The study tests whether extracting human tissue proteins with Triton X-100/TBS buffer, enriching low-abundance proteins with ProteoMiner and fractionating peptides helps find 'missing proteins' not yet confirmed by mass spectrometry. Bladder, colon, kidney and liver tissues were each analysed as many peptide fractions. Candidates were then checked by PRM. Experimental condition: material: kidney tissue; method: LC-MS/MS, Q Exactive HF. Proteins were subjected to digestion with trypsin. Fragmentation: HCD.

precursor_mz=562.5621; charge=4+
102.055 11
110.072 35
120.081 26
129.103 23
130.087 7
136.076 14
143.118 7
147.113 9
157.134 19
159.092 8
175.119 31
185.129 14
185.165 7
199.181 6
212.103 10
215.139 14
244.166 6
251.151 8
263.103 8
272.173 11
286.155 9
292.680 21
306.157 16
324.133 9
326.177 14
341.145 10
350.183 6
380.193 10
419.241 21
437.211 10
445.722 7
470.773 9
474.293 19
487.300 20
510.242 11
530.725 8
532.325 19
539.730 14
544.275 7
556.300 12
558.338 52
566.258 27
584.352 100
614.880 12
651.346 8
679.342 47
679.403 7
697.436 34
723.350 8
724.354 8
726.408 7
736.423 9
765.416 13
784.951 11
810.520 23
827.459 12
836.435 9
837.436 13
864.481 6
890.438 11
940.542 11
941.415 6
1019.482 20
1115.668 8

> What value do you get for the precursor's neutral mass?
That works out to 2246.219 Da: (m/z − 1.00728) × 4.

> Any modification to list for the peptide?
No reportable modification.

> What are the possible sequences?
LEGHELPNELPAHLLPPSKR, probability 0.99

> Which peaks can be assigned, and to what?
102.055,E immonium
110.072,H immonium
175.119,y(1)
212.103,int. PN
215.139,a(2)
251.151,int. HL
292.680,y(5)++
306.157,int. PAH
324.133,int. EGH
341.145,int. PNE
380.193,int. HEL
419.241,int. LPAH
437.211,b(4)
445.722,b(8)++
474.293,y(8)++
487.300,y(4)
510.242,b(9)++
532.325,int. PAHLL
558.338,y(10)++
566.258,b(5)
584.352,y(5)
614.880,y(11)++
651.346,a(6)
679.342,b(6)
679.403,y(12)++
697.436,y(6)
736.423,y(13)++
784.951,y(14)++
810.520,y(7)
890.438,b(8)
1019.482,b(9)
1115.668,y(10)

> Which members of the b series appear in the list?
b4, b5, b6, b8 and b9.

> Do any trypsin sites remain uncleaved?
It contains 1, located after K19.

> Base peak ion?
That's y(5) at m/z 584.352, in other words the last 5 residues (PPSKR), charge 1+.

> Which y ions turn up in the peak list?
y1, y4, y5, y6, y7, y8, y10, y11, y12, y13 and y14.